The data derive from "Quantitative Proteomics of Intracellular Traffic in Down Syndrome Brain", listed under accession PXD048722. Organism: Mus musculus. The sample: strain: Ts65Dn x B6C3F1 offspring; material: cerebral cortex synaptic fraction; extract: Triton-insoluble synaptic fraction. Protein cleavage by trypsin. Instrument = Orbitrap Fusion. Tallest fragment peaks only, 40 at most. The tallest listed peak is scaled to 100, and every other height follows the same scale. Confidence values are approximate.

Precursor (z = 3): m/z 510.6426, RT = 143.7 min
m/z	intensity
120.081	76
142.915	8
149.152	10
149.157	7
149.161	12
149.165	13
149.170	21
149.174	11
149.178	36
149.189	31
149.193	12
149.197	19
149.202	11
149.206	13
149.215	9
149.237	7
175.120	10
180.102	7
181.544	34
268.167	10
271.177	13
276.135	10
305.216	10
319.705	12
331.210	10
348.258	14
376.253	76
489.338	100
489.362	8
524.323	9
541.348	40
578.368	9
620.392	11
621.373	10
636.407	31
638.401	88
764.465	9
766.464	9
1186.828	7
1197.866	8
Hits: {"(tmtpro)-AIFQQPPLGVR": "almost certain, 99%"}
Modifications: a TMTpro tag on the N-terminus
Formula: C65[13C]7H117N17[15N]2O17
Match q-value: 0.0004
Residues whose order the peaks leave open: P7-L8, G9-V10
Explained peaks:
ion	m/z
immonium F	120.08
y1+	175.12
int(PLG)	268.17
y5++	271.18
int(FQ)	276.14
intact tag	305.22
y6++	319.71
y3+	331.21
a1+	348.26
b1+	376.25
b2+	489.34
y5-NH3+	524.32
y5+	541.35
y6-NH3+	621.37
b3+	636.41
y6+	638.40
b4+	764.47
y7+	766.46